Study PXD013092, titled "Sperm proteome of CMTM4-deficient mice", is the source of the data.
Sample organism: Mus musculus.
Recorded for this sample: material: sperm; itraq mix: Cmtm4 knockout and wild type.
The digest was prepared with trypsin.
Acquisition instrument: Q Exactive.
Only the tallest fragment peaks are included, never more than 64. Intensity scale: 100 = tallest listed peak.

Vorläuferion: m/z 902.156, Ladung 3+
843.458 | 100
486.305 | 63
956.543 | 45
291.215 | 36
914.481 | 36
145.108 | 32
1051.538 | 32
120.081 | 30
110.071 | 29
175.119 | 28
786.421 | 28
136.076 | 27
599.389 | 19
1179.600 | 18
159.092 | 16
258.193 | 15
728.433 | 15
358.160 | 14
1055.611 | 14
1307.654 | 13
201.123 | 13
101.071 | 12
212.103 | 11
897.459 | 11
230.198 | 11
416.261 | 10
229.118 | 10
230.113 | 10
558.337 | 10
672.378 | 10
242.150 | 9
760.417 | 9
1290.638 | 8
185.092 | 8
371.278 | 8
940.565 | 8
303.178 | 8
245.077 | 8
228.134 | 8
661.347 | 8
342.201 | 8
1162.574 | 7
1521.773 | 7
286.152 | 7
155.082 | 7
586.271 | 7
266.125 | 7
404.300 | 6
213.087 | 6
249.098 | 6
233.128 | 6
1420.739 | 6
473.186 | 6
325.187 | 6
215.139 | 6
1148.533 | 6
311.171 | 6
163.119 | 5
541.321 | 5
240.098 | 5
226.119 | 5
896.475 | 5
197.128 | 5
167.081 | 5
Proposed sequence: (itraq4)-ILDLEDLVQTLQQHQNNAALQR (secure)
Modified residues: an iTRAQ 4-plex tag on the N-terminus | Molecular formula: C113[13C]3H194N35[15N]O38 | Matched intensity: 76% | Bonds covered: 19 of 21 | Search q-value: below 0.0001 | Protein match: UBX domain-containing protein 11 (Ubxn11, Q9D572)
Ion assignments: 101.071 (imm Q) | 110.071 (imm H) | 145.108 (intact tag) | 175.119 (y1) | 197.128 (int(TL-H2O)) | 201.123 (int(LD-CO)) | 212.103 (int(QT-H2O)) | 215.139 (int(TL)) | 228.134 (int(VQ)) | 229.118 (int(LD)) | 230.113 (int(QT)) | 230.198 (a1) | 242.150 (int(LQ)) | 245.077 (int(ED)) | 258.193 (b1) | 266.125 (int(QH)) | 286.152 (y2-NH3) | 303.178 (y2) | 342.201 (int(LDL)) | 358.160 (int(DLE)) | 371.278 (b2) | 416.261 (y3) | 473.186 (int(DLED)) | 486.305 (b3) | 558.337 (y5) | 599.389 (b4) | 672.378 (y6) | 728.433 (b5) | 786.421 (y7) | 843.458 (b6) | 896.475 (precursor-NH3+++) | 897.459 (y8-NH3) | 914.481 (y8) | 956.543 (b7) | 1051.538 (y9) | 1055.611 (b8) | 1162.574 (y10-NH3) | 1179.600 (y10) | 1290.638 (y11-NH3) | 1307.654 (y11) | 1420.739 (y12)